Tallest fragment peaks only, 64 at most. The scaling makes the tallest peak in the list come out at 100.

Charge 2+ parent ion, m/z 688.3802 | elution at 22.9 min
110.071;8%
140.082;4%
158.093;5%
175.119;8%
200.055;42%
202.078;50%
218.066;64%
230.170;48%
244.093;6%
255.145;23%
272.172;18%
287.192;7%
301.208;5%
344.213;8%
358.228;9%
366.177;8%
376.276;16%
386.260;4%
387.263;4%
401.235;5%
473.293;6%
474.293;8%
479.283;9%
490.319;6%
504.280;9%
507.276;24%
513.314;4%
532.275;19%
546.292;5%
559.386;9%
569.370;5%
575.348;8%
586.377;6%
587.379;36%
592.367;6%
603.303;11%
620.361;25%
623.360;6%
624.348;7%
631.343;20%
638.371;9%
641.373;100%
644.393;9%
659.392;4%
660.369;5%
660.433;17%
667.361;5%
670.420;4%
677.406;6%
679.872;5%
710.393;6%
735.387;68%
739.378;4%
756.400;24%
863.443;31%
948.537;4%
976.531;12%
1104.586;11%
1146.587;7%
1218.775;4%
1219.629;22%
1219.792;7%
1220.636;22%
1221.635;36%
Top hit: [+229.1629]-GGYIDQIQPR
Probability correct: 0.99
Modified residues: a TMT 6/10/11-plex tag on the N-terminus; Elemental formula: C58[13C]4H99N16[15N]O18; Calculated monoisotopic mass: 1374.7459 Da; Explained intensity: 45%; Cleavages seen: 9 of 9; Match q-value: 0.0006; Measured neutral mass: 1374.746 Da
Annotation:
641.373,y5
735.387,b5
230.170,cleaved tag
863.443,b6
620.361,b4
756.400,y6
507.276,b3
255.145,y2-NH3
272.172,y2
976.531,b7
1104.586,b8
479.283,a3
175.119,y1
344.213,b2
624.348,y5-NH3
287.192,b1
592.367,a4
679.872,parent-NH3++
158.093,y1-NH3
948.537,a7
513.314,y4
739.378,y6-NH3

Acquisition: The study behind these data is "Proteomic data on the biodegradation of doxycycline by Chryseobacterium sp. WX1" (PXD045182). Sample species: Chryseobacterium sp. P567. Recorded for this sample: strain: WX1; material: cells; time: 24 h; medium: doxycycline degradation medium. The peptides result from digestion with trypsin. Tandem mass spectra were obtained on Orbitrap Exploris 480 by means of HCD fragmentation.